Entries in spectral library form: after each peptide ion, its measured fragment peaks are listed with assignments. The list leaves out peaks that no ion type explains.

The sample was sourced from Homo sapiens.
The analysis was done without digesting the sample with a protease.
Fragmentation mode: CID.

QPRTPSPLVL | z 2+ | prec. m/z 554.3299
959.53=0.060 b9-NH3; 882.54=0.023 y8; 860.46=0.324 b8-NH3; 859.48=0.081 b8-H2O; 726.44=0.013 y7;
667.35=0.015 b6; 650.33=0.116 b6-NH3; 625.39=0.021 y6; 494.30=0.019 int. PSPLV; 488.78=0.172 b9++;
480.27=1.000 b9-NH3++; 479.78=0.487 b9-H2O++; 466.24=0.039 b4-NH3; 441.31=0.091 y4; 430.24=0.302 b8-H2O++;
374.19=0.027 b7-NH3++; 373.70=0.024 b7-H2O++; 310.21=0.016 int. PLV; 231.17=0.035 y2; 211.14=0.025 int. PL;
183.15=0.020 int. PL-CO
ID confidence: firm

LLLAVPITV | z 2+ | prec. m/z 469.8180
821.55=0.017 b8; 720.50=0.024 b7; 528.34=0.013 y5; 510.37=1.000 b5; 510.33=0.014 y5-H2O;
482.37=0.014 a5; 429.27=0.737 y4; 411.30=0.011 b4; 227.18=0.013 b2; 219.13=0.021 y2
ID confidence: firm